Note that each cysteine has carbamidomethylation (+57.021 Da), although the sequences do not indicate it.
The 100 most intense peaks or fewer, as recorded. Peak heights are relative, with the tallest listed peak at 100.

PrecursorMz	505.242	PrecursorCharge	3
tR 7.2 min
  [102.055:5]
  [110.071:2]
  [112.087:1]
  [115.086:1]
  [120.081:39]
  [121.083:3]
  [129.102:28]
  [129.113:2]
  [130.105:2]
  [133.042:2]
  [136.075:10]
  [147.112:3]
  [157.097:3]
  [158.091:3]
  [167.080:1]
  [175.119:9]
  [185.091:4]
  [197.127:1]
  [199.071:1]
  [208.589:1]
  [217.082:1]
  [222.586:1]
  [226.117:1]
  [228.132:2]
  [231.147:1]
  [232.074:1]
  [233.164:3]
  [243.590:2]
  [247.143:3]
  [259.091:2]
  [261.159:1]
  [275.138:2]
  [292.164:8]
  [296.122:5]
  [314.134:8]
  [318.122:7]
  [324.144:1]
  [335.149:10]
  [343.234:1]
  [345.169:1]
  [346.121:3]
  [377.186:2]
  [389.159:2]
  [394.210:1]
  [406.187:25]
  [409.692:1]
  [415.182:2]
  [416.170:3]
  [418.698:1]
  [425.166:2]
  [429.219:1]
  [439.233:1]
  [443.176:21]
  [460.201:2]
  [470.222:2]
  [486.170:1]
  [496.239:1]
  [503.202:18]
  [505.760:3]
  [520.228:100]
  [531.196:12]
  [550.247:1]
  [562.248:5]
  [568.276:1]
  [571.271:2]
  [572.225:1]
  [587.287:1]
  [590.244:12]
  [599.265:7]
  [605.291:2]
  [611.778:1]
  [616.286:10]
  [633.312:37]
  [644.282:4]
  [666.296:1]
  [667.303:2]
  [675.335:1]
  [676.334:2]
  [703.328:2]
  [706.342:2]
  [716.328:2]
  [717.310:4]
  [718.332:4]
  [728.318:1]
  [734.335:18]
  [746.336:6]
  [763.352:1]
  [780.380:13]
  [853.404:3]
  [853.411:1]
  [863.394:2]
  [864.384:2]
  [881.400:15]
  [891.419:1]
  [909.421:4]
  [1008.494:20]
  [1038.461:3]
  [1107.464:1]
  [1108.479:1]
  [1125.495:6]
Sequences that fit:
- YKPSEEFLNACR - 0.90
- KYPSEEFLNACR - 0.05
The order of two neighbouring residues is in doubt.
Mods: only the fixed ones
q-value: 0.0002
Observed mass: 1512.704 Da
Residues whose order the peaks leave open: Y1-K2
Fragment annotation for the first candidate:
102.055 → imm(E)
112.087 → imm(R-NH3)
120.081 → imm(F)
121.083 → imm(F) isotope
129.113 → imm(R)
133.042 → imm(C(cam))
136.075 → imm(Y)
157.097 → internal-PS-CO
158.091 → y1-NH3
167.080 → internal-PS-H2O
175.119 → y1
185.091 → internal-PS
199.071 → internal-SE-H2O
217.082 → internal-SE
228.132 → internal-LN
232.074 → internal-AC
233.164 → internal-FL-CO
259.091 → internal-EE
261.159 → internal-FL
275.138 → b2-NH3
292.164 → b2
296.122 → internal-PSE-H2O
314.134 → internal-PSE
318.122 → y2-NH3
335.149 → y2
346.121 → internal-SEE
389.159 → y3-NH3
406.187 → y3
443.176 → internal-PSEE
503.202 → y4-NH3
520.228 → y4
590.244 → internal-PSEEF
605.291 → b5
611.778 → y10^2+
616.286 → y5-NH3
633.312 → y5
703.328 → internal-PSEEFL
706.342 → a6
716.328 → b6-H2O
717.310 → b6-NH3
734.335 → b6
763.352 → y6-NH3
780.380 → y6
853.404 → a7
863.394 → b7-H2O
881.400 → b7
891.419 → y7-H2O
909.421 → y7
1038.461 → y8
1108.479 → y9-NH3
1125.495 → y9

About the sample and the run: Enzymatic digestion was performed using trypsin. What were the spectra measured on? Orbitrap Fusion Lumos.